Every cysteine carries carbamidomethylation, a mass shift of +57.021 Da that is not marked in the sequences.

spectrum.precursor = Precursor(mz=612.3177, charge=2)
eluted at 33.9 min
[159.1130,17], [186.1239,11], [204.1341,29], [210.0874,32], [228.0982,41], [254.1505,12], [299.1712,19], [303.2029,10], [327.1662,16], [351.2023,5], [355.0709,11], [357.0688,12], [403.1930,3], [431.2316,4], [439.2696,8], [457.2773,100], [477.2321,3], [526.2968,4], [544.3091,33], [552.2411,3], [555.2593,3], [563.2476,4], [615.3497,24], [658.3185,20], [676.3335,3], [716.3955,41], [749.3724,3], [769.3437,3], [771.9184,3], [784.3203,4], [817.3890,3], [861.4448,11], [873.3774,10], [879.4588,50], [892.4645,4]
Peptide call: ASSVYTASPGVGK
Confidence in the match: 0.99
Runners-up: none
Theoretical neutral mass: 1222.6194 Da; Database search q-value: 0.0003; Taxon: Salmo salar; Neutral mass: 1222.621 Da
Assignments:
204.1341 y2
303.2029 y3
457.2773 y5
544.3091 y6
615.3497 y7
716.3955 y8
879.4588 y9
186.1239 y2-H2O
526.2968 y6-H2O
299.1712 y7-H2O²⁺
861.4448 y9-H2O
431.2316 y9-H2O²⁺
228.0982 b3-H2O
327.1662 b4-H2O
254.1505 internal PGV

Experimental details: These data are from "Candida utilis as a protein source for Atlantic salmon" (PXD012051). Material from Salmo salar was analysed. Enzyme used for proteolysis: trypsin. The instrument was Q Exactive.